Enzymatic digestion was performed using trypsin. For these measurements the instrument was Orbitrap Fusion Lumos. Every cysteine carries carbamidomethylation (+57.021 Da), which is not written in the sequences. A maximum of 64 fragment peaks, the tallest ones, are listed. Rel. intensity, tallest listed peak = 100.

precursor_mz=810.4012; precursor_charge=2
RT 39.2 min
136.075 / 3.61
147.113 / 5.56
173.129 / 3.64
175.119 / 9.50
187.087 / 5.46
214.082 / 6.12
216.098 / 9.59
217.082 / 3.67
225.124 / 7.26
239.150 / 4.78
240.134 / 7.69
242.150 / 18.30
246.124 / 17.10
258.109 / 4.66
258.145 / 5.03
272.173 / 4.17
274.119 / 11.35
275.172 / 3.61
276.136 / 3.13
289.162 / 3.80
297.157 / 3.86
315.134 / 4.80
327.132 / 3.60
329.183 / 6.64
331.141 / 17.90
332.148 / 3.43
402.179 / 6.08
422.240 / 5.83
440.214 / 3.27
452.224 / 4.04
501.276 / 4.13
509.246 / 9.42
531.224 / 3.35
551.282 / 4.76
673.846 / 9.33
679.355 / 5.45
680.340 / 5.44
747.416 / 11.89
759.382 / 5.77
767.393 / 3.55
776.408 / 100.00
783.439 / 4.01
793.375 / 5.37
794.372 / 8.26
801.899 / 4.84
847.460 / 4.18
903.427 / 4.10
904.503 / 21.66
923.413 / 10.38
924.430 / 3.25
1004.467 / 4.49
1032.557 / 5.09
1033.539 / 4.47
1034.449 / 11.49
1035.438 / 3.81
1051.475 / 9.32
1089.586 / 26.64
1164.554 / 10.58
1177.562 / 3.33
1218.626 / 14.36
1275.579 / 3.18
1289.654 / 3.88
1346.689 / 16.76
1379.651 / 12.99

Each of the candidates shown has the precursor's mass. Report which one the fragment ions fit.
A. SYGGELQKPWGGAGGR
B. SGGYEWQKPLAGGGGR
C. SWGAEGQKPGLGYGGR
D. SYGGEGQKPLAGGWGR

(C)
Matched b and y fragment ions: 2 for A, 2 for B, 17 for C and 2 for D.

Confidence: 99%
Peak annotations: 136.08 [imm Y], 175.12 [y1], 246.12 [a2], 258.11 [int. GAE], 274.12 [b2], 289.16 [y3], 331.14 [b3], 402.18 [b4], 452.22 [y4], 509.25 [y5], 531.22 [b5], 673.85 [y14^2], 679.36 [y7], 759.38 [y8-17], 776.41 [y8], 801.90 [precursor-17^2], 904.50 [y9], 924.43 [b9-17], 1032.56 [y10], 1089.59 [y11], 1218.63 [y12], 1289.65 [y13], 1346.69 [y14]